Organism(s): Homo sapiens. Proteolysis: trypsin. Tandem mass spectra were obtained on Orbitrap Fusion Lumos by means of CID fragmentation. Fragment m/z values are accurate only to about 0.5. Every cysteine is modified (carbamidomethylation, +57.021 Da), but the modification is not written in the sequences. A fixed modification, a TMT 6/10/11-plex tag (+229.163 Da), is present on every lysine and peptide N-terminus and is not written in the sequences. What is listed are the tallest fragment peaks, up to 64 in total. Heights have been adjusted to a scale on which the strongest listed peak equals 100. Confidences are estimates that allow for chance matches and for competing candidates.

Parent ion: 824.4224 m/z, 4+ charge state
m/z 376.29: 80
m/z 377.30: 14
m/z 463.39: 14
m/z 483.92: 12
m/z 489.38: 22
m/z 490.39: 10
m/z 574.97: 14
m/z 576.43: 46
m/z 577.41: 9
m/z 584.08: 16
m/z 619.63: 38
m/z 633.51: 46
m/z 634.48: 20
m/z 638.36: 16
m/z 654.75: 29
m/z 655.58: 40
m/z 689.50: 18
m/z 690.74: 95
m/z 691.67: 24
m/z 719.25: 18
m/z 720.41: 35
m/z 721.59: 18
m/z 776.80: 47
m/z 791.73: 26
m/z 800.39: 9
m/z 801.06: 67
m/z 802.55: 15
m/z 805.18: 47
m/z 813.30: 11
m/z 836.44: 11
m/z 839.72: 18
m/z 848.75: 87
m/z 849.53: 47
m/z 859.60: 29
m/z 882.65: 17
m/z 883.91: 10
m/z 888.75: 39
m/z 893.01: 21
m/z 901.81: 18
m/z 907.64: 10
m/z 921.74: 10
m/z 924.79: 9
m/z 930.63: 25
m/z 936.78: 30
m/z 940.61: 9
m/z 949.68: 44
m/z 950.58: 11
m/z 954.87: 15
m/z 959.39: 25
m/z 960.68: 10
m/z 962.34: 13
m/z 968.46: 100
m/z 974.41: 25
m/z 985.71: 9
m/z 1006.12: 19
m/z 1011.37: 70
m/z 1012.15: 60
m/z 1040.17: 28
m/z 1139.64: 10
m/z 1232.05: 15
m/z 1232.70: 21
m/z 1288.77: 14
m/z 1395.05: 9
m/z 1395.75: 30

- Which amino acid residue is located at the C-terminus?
  K = lysine.

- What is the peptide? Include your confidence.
  AHCGDPVSLAAAGDGSPDIGPTGELSGSLK [0.99]

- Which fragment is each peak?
  376.29: y(1)
489.38: y(2)
576.43: y(3)
633.51: y(4)
720.41: y(5)
483.92: b(7)^2
584.08: b(9)^2
619.63: b(10)^2
690.74: b(12)^2
776.80: b(14)^2
805.18: b(15)^2
848.75: b(16)^2
954.87: b(18)^2
1011.37: b(19)^2
1232.05: b(24)^2
377.30: y(1)+i
490.39: y(2)+i
577.41: y(3)+i
634.48: y(4)+i
721.59: y(5)+i

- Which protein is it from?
  FYVE, RhoGEF and PH domain-containing protein 3 (FGD3, Q5JSP0), residues 41 to 70.

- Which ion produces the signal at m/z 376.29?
  The peak at m/z 376.29 is the ion y(1), which here means the last residue (K), charge 1+.

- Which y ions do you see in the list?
  y1, y2, y3, y4 and y5.